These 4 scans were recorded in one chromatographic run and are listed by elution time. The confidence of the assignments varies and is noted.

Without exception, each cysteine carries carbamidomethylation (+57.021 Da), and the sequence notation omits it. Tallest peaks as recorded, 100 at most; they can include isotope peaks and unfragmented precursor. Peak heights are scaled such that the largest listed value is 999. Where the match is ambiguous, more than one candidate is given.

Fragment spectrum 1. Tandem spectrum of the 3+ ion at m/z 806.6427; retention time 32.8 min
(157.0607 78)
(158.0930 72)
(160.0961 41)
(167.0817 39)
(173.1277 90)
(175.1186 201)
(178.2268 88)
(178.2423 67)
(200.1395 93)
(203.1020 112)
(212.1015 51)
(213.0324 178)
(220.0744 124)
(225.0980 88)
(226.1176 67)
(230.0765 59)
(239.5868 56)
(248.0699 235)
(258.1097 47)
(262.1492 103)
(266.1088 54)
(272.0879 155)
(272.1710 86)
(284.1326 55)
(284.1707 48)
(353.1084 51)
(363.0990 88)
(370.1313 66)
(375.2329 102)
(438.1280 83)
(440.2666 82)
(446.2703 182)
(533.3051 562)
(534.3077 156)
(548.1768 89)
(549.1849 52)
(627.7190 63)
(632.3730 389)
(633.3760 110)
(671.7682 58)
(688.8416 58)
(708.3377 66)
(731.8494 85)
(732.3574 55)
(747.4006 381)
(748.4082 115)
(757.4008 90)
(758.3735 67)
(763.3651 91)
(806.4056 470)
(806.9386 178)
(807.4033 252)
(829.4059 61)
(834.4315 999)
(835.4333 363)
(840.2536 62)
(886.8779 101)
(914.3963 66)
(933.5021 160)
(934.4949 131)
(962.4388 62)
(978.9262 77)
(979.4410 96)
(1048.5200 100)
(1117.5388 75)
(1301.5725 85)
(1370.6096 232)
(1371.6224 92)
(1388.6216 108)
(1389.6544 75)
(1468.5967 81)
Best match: SCDNASAKS(+79.97)SDS(+79.97)DVSDVSAISR
Estimated probability: 20%
Alternatives: SCDNASAKSS(+79.97)DS(+79.97)DVSDVSAISR [20%]; SCDNAS(+79.97)AKSSDS(+79.97)DVSDVSAISR [20%]; SCDNAS(+79.97)AKSS(+79.97)DSDVSDVSAISR [10%]
Same sequence; the site is what is uncertain.
Explained peaks for the leading candidate: {"158.0930": "y1-NH3", "175.1186": "y1", "200.1395": "internal-AK", "220.0744": "a2", "230.0765": "internal-DN", "248.0699": "b2", "262.1492": "y2", "363.0990": "b3", "375.2329": "y3", "446.2703": "y4", "533.3051": "y5", "534.3077": "y5 isotope", "548.1768": "b5", "549.1849": "b5 isotope", "632.3730": "y6", "633.3760": "y6 isotope", "747.4006": "y7", "748.4082": "y7 isotope", "834.4315": "y8", "835.4333": "y8 isotope", "886.8779": "y17-H3PO4++", "933.5021": "y9", "979.4410": "y19-H3PO4++", "1048.5200": "y10", "1117.5388": "y11-H3PO4"}

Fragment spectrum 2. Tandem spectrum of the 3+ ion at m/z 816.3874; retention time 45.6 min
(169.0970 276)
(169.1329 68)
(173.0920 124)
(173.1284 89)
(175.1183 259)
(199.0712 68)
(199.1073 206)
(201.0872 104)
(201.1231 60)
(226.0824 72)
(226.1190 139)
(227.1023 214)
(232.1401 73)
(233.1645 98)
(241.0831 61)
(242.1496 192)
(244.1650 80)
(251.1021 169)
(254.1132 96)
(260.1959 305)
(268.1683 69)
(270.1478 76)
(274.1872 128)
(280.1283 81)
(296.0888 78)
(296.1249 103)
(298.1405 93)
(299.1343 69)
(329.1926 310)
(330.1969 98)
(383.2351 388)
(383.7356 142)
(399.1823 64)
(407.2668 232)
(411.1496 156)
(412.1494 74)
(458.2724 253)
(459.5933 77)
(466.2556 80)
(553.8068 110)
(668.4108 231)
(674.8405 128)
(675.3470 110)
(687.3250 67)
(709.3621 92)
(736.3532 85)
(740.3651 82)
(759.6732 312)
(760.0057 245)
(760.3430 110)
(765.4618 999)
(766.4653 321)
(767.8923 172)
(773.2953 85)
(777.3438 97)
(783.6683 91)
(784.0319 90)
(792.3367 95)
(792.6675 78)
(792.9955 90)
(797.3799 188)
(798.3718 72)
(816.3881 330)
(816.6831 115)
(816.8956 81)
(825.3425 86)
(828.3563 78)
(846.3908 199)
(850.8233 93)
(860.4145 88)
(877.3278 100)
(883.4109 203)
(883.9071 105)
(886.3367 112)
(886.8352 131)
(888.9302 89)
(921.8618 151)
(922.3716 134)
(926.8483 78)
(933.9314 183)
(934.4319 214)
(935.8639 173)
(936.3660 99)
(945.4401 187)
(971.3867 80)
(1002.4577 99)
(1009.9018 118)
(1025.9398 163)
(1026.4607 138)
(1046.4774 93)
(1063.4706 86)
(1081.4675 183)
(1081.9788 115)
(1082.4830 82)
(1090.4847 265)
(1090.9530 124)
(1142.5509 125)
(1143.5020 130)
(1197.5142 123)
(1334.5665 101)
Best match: AETTEKDAVTEDS(+79.97)PQPPLPSVR
Estimated probability: 85%
Explained peaks: {"173.0920": "a2", "175.1183": "y1", "201.0872": "b2", "274.1872": "y2", "383.2351": "y7++", "383.7356": "y7++ isotope", "458.2724": "y4", "668.4108": "y6", "765.4618": "y7", "766.4653": "y7 isotope", "816.3881": "prec+++", "846.3908": "b8"}

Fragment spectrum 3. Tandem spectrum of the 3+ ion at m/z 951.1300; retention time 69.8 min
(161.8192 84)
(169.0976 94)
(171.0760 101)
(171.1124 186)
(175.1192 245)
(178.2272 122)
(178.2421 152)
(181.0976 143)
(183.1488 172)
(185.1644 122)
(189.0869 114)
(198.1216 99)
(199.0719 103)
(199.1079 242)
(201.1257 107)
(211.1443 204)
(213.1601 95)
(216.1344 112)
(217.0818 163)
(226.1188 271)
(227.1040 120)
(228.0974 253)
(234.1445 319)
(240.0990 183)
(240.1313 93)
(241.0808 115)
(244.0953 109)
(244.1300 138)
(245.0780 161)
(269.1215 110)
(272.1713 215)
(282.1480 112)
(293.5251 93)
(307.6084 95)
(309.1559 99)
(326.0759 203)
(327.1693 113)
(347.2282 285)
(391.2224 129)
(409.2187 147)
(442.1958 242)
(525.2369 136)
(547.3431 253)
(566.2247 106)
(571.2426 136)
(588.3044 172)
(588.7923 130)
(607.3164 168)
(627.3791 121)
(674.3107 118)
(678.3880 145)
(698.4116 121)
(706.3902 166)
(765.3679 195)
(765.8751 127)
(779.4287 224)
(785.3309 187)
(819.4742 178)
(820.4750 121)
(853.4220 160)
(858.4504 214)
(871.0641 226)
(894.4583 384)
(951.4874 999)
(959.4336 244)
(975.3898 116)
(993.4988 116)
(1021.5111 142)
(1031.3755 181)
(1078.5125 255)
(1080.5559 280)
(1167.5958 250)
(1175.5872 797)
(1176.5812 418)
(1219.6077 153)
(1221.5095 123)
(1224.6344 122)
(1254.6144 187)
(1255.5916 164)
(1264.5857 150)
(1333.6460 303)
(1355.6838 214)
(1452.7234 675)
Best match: IVEHQVLMKT(+79.97)VCGTPGYCAPEILR
Estimated probability: 75%
Alternatives: IVEHQVLMKTVCGT(+79.97)PGYCAPEILR [25%]
Same sequence; the site is what is uncertain.
Explained peaks for the leading candidate: {"175.1192": "y1", "185.1644": "a2", "213.1601": "b2", "240.1313": "b4++", "588.3044": "y10++", "607.3164": "b5", "627.3791": "y5", "698.4116": "y6", "706.3902": "b6", "819.4742": "b7", "820.4750": "b7 isotope", "858.4504": "y7", "1021.5111": "y8", "1175.5872": "y10", "1176.5812": "y10 isotope", "1255.5916": "y21++", "1333.6460": "y12"}

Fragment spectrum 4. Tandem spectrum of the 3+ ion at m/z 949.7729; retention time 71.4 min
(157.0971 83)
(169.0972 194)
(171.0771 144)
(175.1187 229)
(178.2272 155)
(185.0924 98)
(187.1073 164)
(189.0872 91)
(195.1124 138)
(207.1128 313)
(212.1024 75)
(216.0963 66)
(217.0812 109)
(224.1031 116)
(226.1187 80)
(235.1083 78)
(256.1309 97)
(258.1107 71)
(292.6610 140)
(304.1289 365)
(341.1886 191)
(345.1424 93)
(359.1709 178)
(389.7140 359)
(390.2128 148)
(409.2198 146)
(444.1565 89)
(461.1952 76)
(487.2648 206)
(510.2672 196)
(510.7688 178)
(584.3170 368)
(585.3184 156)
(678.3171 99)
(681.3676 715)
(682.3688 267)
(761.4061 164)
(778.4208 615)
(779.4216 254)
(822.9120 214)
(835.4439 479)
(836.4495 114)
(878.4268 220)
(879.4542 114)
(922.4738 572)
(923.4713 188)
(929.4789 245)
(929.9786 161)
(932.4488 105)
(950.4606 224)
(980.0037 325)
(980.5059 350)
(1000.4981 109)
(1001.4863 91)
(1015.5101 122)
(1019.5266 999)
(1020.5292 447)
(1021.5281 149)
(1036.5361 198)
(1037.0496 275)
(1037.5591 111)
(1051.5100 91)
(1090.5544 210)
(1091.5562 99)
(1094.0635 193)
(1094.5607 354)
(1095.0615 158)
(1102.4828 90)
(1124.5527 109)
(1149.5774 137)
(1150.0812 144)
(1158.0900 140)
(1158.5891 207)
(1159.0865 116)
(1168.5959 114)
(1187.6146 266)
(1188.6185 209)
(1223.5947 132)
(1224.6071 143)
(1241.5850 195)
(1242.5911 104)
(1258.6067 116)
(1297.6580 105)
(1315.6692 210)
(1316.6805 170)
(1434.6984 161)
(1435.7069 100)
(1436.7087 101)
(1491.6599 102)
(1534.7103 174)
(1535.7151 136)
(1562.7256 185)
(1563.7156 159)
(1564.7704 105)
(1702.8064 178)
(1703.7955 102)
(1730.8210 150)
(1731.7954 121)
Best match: SFS(+79.97)MQDLTTIRGDGAPAPSGPPPPGTGR
Estimated probability: 90%
Alternatives: S(+79.97)FSMQDLTTIRGDGAPAPSGPPPPGTGR [10%]
Same sequence; the site is what is uncertain.
Explained peaks for the leading candidate: {"157.0971": "internal-PS-CO", "169.0972": "internal-AP", "175.1187": "y1", "185.0924": "internal-PS", "195.1124": "internal-PP", "207.1128": "a2", "216.0963": "internal-GTG", "226.1187": "internal-GAP", "235.1083": "b2", "256.1309": "internal-APS", "292.6610": "y6++", "304.1289": "b3-H3PO4", "341.1886": "y7++", "389.7140": "y8++", "390.2128": "y8++ isotope", "409.2198": "y9-H2O++", "487.2648": "y5", "510.2672": "y11++", "510.7688": "y11++ isotope", "584.3170": "y6", "585.3184": "y6 isotope", "681.3676": "y7", "682.3688": "y7 isotope", "778.4208": "y8", "779.4216": "y8 isotope", "835.4439": "y9", "836.4495": "y9 isotope", "922.4738": "y10", "923.4713": "y10 isotope", "929.4789": "y20++", "929.9786": "y20++ isotope", "980.0037": "y21++", "980.5059": "y21++ isotope", "1019.5266": "y11", "1020.5292": "y11 isotope", "1021.5281": "y11 2nd isotope", "1036.5361": "y22++", "1090.5544": "y12", "1091.5562": "y12 isotope", "1094.0635": "y23++", "1094.5607": "y23++ isotope", "1095.0615": "y23++ 2nd isotope", "1149.5774": "y24-NH3++", "1150.0812": "y24-NH3++ isotope", "1158.0900": "y24++", "1158.5891": "y24++ isotope", "1159.0865": "y24++ 2nd isotope", "1187.6146": "y13", "1188.6185": "y13 isotope", "1223.5947": "y25++", "1297.6580": "y15-H2O", "1315.6692": "y15", "1316.6805": "y15 isotope", "1562.7256": "b15-H3PO4", "1563.7156": "b15-H3PO4 isotope", "1730.8210": "b17-H3PO4"}

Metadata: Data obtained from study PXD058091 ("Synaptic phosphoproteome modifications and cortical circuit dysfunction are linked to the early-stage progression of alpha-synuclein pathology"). Species sampled: Mus musculus. Sample details: strain: C57; material: sensorimotor cortex homogenate; treatment: alpha-synuclein preformed fibrils; time: 3 months post-injection; extract: phosphopeptide enrichment (PolyMAC). The enzyme used for digestion was trypsin. Instrument: Orbitrap Fusion Lumos (fragmentation by HCD).